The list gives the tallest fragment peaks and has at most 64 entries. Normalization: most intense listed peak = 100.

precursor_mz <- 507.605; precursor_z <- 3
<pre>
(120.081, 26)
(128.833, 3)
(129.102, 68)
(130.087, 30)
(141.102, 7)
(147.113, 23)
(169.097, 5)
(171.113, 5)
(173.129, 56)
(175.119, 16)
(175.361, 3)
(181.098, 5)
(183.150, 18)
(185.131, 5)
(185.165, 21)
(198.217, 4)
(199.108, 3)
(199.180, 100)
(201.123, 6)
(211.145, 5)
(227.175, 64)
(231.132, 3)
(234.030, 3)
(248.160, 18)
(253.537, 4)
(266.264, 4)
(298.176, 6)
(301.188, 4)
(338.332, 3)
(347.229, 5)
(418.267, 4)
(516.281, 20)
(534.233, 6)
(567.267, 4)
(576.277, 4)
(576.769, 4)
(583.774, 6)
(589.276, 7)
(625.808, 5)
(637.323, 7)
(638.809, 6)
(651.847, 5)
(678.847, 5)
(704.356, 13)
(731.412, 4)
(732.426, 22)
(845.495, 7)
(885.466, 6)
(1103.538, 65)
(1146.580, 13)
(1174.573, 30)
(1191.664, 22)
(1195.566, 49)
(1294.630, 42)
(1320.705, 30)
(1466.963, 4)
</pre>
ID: LLVPSINVNDAVTK and a calcium ion in place of two protons (+37.947 Da), position not fixed by the fragments (0.90)
From protein: Adenosylhomocysteinase (BJF96_g5168, A0A2J8F7L7)
Residues: 176-189
Taxon: Verticillium dahliae
Ion assignments:
* 147.113 = y1
* 248.160 = y2
* 347.229 = y3
* 418.267 = y4
* 1195.566 = y11
* 1294.630 = y12
* 704.356 = y13^2
* 227.175 = b2
* 1103.538 = b10
* 1174.573 = b11
* 129.102 = y1-H2O
* 130.087 = y1-NH3
* 231.132 = y2-NH3
* 201.123 = y4-NH3^2
* 589.276 = y11-H2O^2
* 638.809 = y12-H2O^2
* 199.180 = a2
* 1146.580 = a11
* 171.113 = int. AV
* 298.176 = int. PSI

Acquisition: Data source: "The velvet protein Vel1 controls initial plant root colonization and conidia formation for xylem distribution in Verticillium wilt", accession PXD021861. This one is from Verticillium dahliae JR2. Conditions of this sample: strain: JR2; material: mycelium; medium: potato dextrose medium; time: 72 h growth; extract: GFP-Trap affinity pull-down. Protein cleavage by trypsin. Mass spectrometer used: Q Exactive HF. Peaks come from MaxQuant's processed lists, in which most multiply charged fragments are given as 1+.